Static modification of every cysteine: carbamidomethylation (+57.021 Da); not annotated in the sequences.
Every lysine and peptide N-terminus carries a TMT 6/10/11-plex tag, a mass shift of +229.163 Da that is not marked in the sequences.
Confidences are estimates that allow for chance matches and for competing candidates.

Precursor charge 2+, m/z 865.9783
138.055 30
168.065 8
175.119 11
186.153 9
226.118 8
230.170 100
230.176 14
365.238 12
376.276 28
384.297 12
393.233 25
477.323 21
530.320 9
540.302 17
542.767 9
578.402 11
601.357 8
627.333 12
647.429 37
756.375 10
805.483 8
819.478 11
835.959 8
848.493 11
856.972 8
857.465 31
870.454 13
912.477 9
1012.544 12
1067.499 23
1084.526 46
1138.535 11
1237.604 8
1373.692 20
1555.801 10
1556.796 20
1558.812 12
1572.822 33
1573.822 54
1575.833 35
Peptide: YFSERGDAVTK (near certain)
Calculated monoisotopic mass: 1729.9405 Da; Explained intensity: 54%; Bond coverage: 8 of 10; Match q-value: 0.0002; Protein's organism: Homo sapiens; Neutral mass: 1729.942 Da; Order taken from the database: G6-D7, A8-V9
Matched peaks:
230.170	cleaved tag
1084.526	b7
647.429	y4
857.465	parent-NH3++
376.276	y1
393.233	b1
1067.499	b7-NH3
477.323	y2
540.302	b2
365.238	a1
627.333	b3
819.478	y6
1138.535	b8-NH3
756.375	b4
542.767	b7++
912.477	b5
856.972	parent-H2O++
1237.604	b9-NH3

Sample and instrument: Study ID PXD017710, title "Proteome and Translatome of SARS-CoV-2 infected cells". The sample is from Homo sapiens. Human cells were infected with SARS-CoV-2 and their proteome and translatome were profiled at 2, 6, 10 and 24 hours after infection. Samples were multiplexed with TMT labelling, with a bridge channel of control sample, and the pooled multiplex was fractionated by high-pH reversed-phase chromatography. Sample conditions: run type: fraction series; material: cells; fraction: 4. The enzyme used for digestion was trypsin. Instrument: Q Exactive HF (fragmentation by HCD).